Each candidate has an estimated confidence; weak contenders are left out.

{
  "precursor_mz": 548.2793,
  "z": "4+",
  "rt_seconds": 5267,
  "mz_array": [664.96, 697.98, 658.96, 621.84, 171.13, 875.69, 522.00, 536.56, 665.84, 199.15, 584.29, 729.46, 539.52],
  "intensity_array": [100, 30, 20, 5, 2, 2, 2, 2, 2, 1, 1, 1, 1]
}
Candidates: {"VVEIGGIKDKDFYDSETFK": "low, 60%"}
Fragment ions:
621.84 → y16^3
664.96 → y17^3
199.15 → b2
658.96 → y17-H2O^3
697.98 → y11^2 or y18^3

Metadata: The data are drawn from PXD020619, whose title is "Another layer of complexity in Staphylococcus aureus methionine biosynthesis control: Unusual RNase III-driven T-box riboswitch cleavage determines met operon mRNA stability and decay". The sample was obtained from Staphylococcus aureus subsp. aureus str. Newman. The protein sample was treated with trypsin for digestion. Precursors were fragmented using CID. Fragments were measured at unit resolution, so match them within 0.5 m/z.